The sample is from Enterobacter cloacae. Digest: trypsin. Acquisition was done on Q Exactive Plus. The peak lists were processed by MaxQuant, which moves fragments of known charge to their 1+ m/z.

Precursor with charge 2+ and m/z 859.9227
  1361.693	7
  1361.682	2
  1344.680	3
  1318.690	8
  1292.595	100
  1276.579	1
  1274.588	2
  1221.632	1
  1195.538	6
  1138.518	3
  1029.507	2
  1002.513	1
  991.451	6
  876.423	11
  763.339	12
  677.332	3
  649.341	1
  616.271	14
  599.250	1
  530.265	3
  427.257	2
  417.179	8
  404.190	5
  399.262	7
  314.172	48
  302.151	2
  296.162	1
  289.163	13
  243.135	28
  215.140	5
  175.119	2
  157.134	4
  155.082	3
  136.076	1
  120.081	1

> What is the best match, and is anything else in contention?
LEAIPGFDIFPDDNR, 0.99

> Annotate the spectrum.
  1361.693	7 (unknown)
  1361.682	2 (unknown)
  1344.680	3 (unknown)
  1318.690	8 (unknown)
  1292.595	100 (y11)
  1276.579	1 (unknown)
  1274.588	2 (y11-H2O)
  1221.632	1 (unknown)
  1195.538	6 (y10)
  1138.518	3 (y9)
  1029.507	2 (unknown)
  1002.513	1 (unknown)
  991.451	6 (y8)
  876.423	11 (y7)
  763.339	12 (y6)
  677.332	3 (int. PGFDIF)
  649.341	1 (unknown)
  616.271	14 (y5)
  599.250	1 (unknown)
  530.265	3 (int. PGFDI)
  427.257	2 (b4)
  417.179	8 (int. PGFD)
  404.190	5 (y3)
  399.262	7 (a4)
  314.172	48 (b3)
  302.151	2 (int. PGF)
  296.162	1 (b3-H2O)
  289.163	13 (y2)
  243.135	28 (b2)
  215.140	5 (a2)
  175.119	2 (y1)
  157.134	4 (unknown)
  155.082	3 (int. PG)
  136.076	1 (unknown)
  120.081	1 (imm. F)

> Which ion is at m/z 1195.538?
m/z 1195.538 corresponds to y10, i.e. the last 10 residues (GFDIFPDDNR), charge 1+.

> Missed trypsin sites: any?
Zero.

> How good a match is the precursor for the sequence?
The deviation from the calculated m/z of 859.9229 is -0.2 ppm.

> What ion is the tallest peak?
m/z 1292.595, ion y11, the last 11 residues (PGFDIFPDDNR), charge 1+.